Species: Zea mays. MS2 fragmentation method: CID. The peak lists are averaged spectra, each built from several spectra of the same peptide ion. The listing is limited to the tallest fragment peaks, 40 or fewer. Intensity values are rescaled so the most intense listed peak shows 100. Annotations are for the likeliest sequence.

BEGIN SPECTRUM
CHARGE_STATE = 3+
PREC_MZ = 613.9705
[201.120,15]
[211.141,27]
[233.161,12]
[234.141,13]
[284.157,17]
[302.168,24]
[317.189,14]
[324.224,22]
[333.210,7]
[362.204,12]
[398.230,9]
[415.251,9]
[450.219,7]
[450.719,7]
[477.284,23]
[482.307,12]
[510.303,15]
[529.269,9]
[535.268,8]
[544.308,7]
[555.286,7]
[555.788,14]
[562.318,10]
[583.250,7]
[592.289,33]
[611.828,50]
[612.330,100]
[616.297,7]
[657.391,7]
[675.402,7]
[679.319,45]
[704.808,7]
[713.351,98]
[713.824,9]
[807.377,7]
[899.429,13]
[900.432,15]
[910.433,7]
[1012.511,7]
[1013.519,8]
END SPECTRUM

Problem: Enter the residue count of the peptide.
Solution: It has 17 residues.

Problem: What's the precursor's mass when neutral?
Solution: First m/z − 1.00728, then × 3: 1838.890 Da.

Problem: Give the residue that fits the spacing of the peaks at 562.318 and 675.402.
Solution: The spacing of 113.084 matches leucine or isoleucine (L/I), whose residue mass is 113.084.

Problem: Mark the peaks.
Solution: [(234.14, "y2 +SK"), (333.21, "y3 +V"), (535.27, "y5 +SD"), (592.29, "y6 +G"), (679.32, "y7 +S"), (807.38, "y8 +Q"), (583.25, "y11(2+) +EDN"), (201.12, "b2 +SL"), (302.17, "b3 +T"), (415.25, "b4 +I"), (562.32, "b5 +F"), (675.40, "b6 +I"), (704.81, "y13-NH3(2+)"), (284.16, "b3-H2O"), (544.31, "b5-H2O"), (657.39, "b6-H2O"), (362.20, "int. TIF")]

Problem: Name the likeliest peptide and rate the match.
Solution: SLTIFIEDNQSGSDVSK (99%)

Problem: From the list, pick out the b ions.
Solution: b2, b3, b4, b5 and b6.